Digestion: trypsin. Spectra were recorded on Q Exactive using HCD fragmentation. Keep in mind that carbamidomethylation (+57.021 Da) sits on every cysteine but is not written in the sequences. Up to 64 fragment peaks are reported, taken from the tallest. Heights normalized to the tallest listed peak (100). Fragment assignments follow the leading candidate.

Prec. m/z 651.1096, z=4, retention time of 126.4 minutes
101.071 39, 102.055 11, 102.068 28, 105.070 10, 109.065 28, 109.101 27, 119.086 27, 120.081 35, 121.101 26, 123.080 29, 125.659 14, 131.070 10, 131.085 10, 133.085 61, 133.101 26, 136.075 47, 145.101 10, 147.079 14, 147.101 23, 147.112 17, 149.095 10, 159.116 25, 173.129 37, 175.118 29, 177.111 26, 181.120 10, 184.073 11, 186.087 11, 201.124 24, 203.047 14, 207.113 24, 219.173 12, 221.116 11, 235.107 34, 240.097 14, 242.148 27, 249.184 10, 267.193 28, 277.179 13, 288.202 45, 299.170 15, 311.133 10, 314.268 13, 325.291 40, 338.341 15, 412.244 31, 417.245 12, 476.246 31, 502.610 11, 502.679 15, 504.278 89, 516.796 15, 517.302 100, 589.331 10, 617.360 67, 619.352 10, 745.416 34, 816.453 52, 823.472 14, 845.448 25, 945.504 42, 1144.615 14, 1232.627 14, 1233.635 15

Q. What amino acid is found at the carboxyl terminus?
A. Arginine (R).

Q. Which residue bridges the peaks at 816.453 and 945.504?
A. The spacing of 129.051 matches glutamate (E), whose residue mass is 129.043.

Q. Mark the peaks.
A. 101.071 is Imm-Q, 102.055 is Imm-E, 136.075 is Imm-Y, 175.118 is y1, 207.113 is a2, 235.107 is b2, 288.202 is y2, 299.170 is int. IQG, 417.245 is y3, 476.246 is b4, 504.278 is y4, 589.331 is b5, 617.360 is y5, 745.416 is y6, 816.453 is y7, 845.448 is b7, 945.504 is y8

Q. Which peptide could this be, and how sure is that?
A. YALQLQQIQGLISSIEAQLSELR [firm]

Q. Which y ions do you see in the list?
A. y1, y2, y3, y4, y5, y6, y7 and y8.

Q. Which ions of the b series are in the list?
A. b2, b4, b5 and b7.

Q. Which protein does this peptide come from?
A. Keratin, type I cytoskeletal 13 (KRT13, P13646, Homo sapiens), residues 356 to 378.

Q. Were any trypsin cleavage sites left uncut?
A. No.